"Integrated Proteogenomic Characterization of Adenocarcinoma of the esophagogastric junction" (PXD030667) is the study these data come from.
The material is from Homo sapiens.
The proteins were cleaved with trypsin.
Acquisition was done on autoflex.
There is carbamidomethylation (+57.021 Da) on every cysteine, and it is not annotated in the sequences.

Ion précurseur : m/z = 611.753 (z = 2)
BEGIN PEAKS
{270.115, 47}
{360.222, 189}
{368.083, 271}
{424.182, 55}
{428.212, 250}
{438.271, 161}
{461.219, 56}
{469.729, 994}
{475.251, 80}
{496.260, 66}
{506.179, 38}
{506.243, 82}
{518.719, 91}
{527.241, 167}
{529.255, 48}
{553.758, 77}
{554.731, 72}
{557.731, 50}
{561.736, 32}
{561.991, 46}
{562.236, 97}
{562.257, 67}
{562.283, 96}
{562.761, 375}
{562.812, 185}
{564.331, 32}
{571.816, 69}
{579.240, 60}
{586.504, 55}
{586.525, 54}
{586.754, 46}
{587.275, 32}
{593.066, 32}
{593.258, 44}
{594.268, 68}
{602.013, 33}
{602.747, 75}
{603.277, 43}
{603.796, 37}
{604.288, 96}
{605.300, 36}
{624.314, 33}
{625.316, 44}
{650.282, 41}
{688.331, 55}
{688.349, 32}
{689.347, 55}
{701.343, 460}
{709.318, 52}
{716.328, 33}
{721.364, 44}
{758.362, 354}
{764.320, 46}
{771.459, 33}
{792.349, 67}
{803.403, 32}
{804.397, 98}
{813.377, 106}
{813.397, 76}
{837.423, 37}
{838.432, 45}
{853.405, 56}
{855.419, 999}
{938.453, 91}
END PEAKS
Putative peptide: ADT(ph)PGPEDGGVK (secure)
Modified residues: phosphorylation on T3; Elemental formula: C47H76N13O23P; Bonds covered: 7 of 11; Source protein: Histone-lysine N-methyltransferase 2D (KMT2D, O14686); Protein's organism: Homo sapiens; Neutral mass: 1221.491 Da
Peak labels:
ion	m/z
y9	855.42
y10-H3PO4++	469.73
y7	701.34
precursor-H3PO4++	562.76
y8	758.36
b3	368.08
y9++	428.21
y4	360.22
y11-H3PO4++	527.24
y6	604.29
y10++	518.72
y10-H3PO4	938.45
y5	475.25
precursor-H2O++	602.75
b5-H3PO4	424.18
b7-H3PO4	650.28